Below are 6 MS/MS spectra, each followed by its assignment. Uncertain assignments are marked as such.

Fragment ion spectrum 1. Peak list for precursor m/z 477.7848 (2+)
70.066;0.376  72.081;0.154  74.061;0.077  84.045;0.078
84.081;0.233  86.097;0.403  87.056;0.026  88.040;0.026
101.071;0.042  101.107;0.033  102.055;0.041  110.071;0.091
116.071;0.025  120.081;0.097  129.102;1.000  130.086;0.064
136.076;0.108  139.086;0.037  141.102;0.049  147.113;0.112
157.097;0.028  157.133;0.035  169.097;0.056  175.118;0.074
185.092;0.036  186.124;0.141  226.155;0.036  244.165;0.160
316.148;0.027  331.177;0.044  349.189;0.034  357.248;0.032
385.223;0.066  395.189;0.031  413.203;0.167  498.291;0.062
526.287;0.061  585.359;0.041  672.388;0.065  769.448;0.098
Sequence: KGPVITDPK
Chance of being right: 60%
Close rivals: none of these, 40%
Peaks accounted for:
- 70.066: imm(P)
- 72.081: imm(V)
- 74.061: imm(T)
- 84.081: imm(K-NH3)
- 86.097: imm(L/I)
- 88.040: imm(D)
- 101.107: a1
- 129.102: y1-H2O
- 130.086: y1-NH3
- 147.113: y1
- 169.097: b2-NH3
- 186.124: b2
- 226.155: y2-H2O
- 244.165: y2
- 385.223: y7^2+
- 526.287: internal-PVITD
- 672.388: y6
- 769.448: y7

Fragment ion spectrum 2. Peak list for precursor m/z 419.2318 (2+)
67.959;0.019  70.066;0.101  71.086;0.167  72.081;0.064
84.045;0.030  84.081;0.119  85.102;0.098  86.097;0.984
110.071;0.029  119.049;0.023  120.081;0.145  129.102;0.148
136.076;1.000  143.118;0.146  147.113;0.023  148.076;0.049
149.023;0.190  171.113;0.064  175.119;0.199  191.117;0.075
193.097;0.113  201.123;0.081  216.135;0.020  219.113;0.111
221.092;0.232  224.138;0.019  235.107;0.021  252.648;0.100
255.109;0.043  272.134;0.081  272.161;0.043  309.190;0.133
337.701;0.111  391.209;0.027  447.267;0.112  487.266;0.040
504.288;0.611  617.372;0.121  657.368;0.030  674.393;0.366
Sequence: no reliable match

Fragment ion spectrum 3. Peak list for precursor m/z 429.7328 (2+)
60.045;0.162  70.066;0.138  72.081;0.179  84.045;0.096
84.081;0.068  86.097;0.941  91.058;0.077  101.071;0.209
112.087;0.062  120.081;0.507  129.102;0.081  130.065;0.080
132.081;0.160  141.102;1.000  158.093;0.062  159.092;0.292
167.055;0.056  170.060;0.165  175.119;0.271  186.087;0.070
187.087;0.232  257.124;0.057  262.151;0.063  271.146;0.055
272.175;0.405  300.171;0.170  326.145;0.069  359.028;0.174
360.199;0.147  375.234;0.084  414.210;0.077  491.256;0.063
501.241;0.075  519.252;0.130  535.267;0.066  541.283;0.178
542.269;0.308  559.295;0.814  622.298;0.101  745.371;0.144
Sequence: LWQAGQR
Chance of being right: 60%
Close rivals: none of these, 40%
Peaks accounted for:
- 84.045: imm(Q-NH3)
- 86.097: imm(L/I)
- 101.071: imm(Q)
- 112.087: imm(R-NH3)
- 158.093: y1-NH3
- 159.092: imm(W)
- 175.119: y1
- 186.087: internal-GQ
- 257.124: internal-QAG
- 272.175: a2
- 300.171: b2
- 360.199: y3
- 414.210: y4-NH3
- 542.269: y5-NH3
- 559.295: y5
- 745.371: y6

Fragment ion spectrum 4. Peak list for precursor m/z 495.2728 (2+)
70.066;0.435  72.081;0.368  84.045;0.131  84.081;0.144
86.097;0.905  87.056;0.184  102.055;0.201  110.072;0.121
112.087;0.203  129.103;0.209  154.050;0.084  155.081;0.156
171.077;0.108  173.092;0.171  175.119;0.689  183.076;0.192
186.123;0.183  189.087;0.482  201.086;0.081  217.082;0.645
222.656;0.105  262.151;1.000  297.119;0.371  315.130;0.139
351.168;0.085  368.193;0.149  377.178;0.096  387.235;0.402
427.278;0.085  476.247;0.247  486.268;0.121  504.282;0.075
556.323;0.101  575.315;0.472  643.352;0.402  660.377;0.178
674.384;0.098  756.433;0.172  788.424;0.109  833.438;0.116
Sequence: SEISELRR
Chance of being right: 70%
Close rivals: none of these, 30%
Peaks accounted for:
- 84.045: imm(E-H2O)
- 86.097: imm(L/I)
- 102.055: imm(E)
- 112.087: imm(R-NH3)
- 175.119: y1
- 189.087: a2
- 217.082: b2
- 387.235: y6^2+
- 427.278: y3-NH3
- 486.268: prec-H2O^2+
- 556.323: y4-NH3
- 643.352: y5-NH3
- 660.377: y5
- 756.433: y6-NH3

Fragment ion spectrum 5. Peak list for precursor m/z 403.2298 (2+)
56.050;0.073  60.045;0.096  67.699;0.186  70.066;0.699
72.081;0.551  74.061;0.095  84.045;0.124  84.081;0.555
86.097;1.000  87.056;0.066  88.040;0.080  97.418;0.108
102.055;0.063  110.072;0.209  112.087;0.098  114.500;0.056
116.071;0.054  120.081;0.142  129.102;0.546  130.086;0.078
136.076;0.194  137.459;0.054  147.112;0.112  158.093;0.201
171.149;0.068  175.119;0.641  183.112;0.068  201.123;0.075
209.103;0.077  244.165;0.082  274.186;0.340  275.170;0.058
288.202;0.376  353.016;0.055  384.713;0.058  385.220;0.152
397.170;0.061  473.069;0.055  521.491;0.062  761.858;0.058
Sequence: not identified

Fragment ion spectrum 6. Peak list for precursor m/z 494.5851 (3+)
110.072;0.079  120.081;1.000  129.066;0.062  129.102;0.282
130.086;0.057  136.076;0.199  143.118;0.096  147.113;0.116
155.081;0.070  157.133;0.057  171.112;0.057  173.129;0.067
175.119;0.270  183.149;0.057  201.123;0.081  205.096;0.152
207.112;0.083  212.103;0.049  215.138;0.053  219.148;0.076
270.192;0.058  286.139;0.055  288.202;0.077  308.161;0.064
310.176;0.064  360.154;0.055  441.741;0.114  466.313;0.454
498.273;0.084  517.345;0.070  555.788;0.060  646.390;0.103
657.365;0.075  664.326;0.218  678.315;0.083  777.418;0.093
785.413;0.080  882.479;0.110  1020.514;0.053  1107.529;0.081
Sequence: FGAVSDQMEITRK
Chance of being right: 99%
Close rivals: nothing close
Peaks accounted for:
- 120.081: imm(F)
- 129.102: y1-H2O
- 130.086: y1-NH3
- 147.113: y1
- 205.096: b2
- 517.345: y4
- 646.390: y5
- 777.418: y6
- 1020.514: y8

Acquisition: Cleaved with trypsin. Instrument: Q Exactive (fragmentation by HCD).